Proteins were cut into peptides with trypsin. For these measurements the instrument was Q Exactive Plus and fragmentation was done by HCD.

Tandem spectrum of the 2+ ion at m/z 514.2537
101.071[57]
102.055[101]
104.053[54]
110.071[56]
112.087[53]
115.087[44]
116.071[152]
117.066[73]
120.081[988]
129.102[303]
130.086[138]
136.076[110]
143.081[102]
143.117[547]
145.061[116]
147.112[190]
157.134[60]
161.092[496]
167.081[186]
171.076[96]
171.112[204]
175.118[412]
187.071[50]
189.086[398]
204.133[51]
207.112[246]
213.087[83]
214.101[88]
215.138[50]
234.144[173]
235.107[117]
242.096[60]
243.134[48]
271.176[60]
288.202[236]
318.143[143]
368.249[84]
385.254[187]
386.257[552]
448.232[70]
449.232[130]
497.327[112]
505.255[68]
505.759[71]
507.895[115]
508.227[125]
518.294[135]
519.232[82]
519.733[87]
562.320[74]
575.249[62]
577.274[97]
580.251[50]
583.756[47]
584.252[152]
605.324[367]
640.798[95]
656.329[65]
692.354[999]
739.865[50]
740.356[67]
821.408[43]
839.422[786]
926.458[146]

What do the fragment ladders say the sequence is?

Converting the precursor at m/z 514.2537 (2+) to neutral mass gives 1026.493 Da.

Start at 19.018 (water plus a proton) and follow the y series from the C-terminus:
y1 175.118: +156.100 = R
y2 288.202: +113.084 = L/I
y4 518.294: +230.092 = possibly E + T, or M + V
y5 605.324: +87.030 = S
y6 692.354: +87.030 = S
y7 839.422: +147.068 = F
y8 926.458: +87.036 = S
From the last y ion to the intact peptide (MH+): 101.04 = T

Partial sequence: TSFSS<230.092>LR. Each L may be isoleucine.

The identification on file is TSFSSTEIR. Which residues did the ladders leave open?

Gap 230.092 -> TE (230.090)
The peptide's calculated mass is 1026.498 Da.

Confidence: 90%
Annotation:
  102.055 immonium E
  112.087 immonium R-NH3
  120.081 immonium F
  161.092 a2
  171.076 b2-H2O
  175.118 y1
  189.086 b2
  207.112 int(SF-CO)
  215.138 int(EI-CO)
  235.107 int(SF)
  243.134 int(EI)
  271.176 y2-NH3
  288.202 y2
  318.143 b3-H2O
  518.294 y4
  605.324 y5
  692.354 y6
  821.408 y7-H2O
  839.422 y7
  926.458 y8